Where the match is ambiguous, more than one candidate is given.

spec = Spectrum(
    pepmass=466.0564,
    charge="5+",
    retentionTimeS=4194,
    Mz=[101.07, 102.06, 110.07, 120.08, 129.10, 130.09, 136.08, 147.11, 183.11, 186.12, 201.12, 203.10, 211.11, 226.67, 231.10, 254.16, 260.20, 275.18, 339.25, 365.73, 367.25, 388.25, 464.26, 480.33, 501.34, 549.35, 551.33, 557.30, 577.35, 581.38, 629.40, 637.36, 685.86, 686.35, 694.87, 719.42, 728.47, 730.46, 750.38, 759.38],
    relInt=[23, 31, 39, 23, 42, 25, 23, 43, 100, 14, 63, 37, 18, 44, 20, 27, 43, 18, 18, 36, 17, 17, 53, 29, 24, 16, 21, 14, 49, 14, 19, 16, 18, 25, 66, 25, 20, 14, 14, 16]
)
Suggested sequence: EVPRIITEN[+0.9840]GDHHVVQLQLK, 98%
Modifications: deamidation on N9; Molecular formula: C102H168N30O32; Calculated mass: 2325.2441 Da; Share of listed intensity explained: 71%; Backbone bonds with an ion: 10 of 19; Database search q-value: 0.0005; Protein match: Plexin-A4 (Plxna4, Q80UG2); Protein positions: 618-637; Residues whose order the peaks leave open: E1-T7, G10-D11, H12-V14
Fragment ions:
ion	m/z
imm. Q	101.07
a1	102.06
imm. H	110.07
y1-H2O	129.10
y1-NH3	130.09
y1	147.11
a2	201.12
TE-CO internal	203.10
b2-H2O	211.11
TE internal	231.10
PR internal	254.16
y2	260.20
PRI internal	367.25
y3	388.25
b4-H2O	464.26
PRII internal	480.33
y4	501.34
y9 2+	551.33
b5-H2O	577.35
PRIIT internal	581.38
y5	629.40
y11 2+	637.36
y12-H2O 2+	685.86
y12-NH3 2+	686.35
y12 2+	694.87
y6	728.47
y13-H2O 2+	750.38
y13 2+	759.38

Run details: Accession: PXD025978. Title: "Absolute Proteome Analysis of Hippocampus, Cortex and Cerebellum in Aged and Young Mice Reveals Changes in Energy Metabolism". The origin of the sample is Mus musculus. Enzyme: trypsin. These are HCD spectra acquired on Q Exactive HF.